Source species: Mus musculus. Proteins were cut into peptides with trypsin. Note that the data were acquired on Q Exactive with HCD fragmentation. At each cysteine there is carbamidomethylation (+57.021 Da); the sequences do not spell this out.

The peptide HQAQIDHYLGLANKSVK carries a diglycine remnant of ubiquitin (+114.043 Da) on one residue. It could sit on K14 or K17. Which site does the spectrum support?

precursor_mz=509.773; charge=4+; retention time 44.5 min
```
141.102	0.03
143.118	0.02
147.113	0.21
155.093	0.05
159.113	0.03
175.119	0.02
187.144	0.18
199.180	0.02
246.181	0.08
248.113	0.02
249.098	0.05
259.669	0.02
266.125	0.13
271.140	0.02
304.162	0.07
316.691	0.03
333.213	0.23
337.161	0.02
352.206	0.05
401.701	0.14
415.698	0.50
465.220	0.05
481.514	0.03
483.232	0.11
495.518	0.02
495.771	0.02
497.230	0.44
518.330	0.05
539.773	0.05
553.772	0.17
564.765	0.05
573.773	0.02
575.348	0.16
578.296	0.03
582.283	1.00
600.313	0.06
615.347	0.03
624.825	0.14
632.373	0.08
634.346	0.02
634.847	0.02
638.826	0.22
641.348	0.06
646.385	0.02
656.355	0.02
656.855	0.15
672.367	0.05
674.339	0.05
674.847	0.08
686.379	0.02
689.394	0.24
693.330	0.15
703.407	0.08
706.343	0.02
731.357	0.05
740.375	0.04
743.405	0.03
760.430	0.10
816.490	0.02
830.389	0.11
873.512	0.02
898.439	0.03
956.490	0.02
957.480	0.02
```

It is K14, and not K17, that fits y1 at 147.113, y2 at 246.181 and y3 at 333.213. The modified site is K14, giving HQAQIDHYLGLANK[GG]SVK.

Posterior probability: 0.99
Peak assignments: 147.113 is y1, 246.181 is y2, 248.113 is b2-H2O, 249.098 is b2-NH3, 266.125 is b2, 333.213 is y3, 337.161 is b3, 415.698 is b7++, 465.220 is b4, 497.230 is b8++, 553.772 is b9++, 573.773 is b10-NH3++, 575.348 is y4, 582.283 is b10++, 638.826 is b11++, 672.367 is y11++, 674.339 is b12++, 689.394 is y5, 693.330 is b6, 731.357 is b13++, 743.405 is y6-NH3, 760.430 is y6, 830.389 is b7, 873.512 is y7